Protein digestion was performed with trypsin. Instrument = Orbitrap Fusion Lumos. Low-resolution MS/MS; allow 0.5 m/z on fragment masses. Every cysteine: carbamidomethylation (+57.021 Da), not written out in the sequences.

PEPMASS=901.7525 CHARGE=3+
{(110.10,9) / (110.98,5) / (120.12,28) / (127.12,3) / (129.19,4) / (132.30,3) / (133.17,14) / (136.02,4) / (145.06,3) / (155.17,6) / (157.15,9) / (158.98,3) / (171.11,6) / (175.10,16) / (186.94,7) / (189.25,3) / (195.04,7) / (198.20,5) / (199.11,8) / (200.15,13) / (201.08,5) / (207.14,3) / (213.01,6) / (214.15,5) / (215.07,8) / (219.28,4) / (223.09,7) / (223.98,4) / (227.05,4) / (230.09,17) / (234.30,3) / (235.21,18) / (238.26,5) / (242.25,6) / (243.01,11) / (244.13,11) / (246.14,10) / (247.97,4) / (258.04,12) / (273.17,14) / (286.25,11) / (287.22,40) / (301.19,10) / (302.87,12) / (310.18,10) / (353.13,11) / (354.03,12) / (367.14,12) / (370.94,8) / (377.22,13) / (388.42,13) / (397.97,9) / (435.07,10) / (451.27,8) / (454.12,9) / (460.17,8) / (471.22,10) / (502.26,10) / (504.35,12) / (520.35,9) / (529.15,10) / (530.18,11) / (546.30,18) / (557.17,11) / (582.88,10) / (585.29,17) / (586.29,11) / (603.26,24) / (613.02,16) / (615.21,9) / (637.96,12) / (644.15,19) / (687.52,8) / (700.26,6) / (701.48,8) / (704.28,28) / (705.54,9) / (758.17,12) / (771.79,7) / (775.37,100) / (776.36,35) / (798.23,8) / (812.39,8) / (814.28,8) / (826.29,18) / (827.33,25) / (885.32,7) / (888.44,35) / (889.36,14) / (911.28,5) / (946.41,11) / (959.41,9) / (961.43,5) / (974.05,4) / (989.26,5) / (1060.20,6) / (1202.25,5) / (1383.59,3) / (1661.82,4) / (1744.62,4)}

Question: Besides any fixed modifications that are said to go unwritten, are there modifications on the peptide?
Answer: None.

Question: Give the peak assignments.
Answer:
* 175.10 = y1+
* 246.14 = y2+
* 546.30 = y4+
* 603.26 = y5+
* 704.28 = y6+
* 775.37 = y7+
* 388.42 = y7++
* 888.44 = y8+
* 959.41 = y9+
* 235.21 = b2+
* 826.29 = b6+
* 989.26 = b7+
* 637.96 = b10++
* 1744.62 = b15+
* 157.15 = y1-H2O+
* 585.29 = y5-H2O+
* 207.14 = a2+
* 367.14 = a3+
* 961.43 = a7+
* 110.10 = imm H
* 120.12 = imm F
* 136.02 = imm Y
* 776.36 = y7+ isotope
* 889.36 = y8+ isotope

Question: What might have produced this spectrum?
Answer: FSCFFHYAVDNLGADAIATGHYAR
Posterior probability: 0.99
Alternatives: none found